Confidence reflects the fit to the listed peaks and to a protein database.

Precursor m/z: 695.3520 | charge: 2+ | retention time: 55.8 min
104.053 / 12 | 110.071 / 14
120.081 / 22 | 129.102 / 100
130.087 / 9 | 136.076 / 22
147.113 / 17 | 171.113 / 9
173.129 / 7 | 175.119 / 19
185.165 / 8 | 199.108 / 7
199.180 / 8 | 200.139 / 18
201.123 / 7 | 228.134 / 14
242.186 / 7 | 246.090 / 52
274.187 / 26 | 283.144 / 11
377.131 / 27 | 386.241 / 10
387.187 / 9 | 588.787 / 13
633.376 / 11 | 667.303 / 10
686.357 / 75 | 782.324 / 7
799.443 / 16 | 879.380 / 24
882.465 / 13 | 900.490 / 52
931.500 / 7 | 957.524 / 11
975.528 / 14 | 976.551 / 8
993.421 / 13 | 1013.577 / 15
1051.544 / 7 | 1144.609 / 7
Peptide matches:
1. MNMITIPQQASR	99%
Modified residues: none
Molecular formula: C57H100N18O18S2
Intensity explained: 37%
Bond coverage: 6 of 11
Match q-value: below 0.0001
Residues the ladder does not order: M1-N2, P7-S11
Fragment matches: 175.119 y1, 686.357 y6, 799.443 y7, 900.490 y8, 1013.577 y9, 1144.609 y10, 246.090 b2, 377.131 b3, 104.053 immonium M

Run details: The sample was prepared from Nasonia vitripennis. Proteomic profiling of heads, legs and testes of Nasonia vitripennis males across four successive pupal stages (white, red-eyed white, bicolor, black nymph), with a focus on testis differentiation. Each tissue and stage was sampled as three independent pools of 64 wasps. Digest: trypsin. The instrument was Q Exactive HF.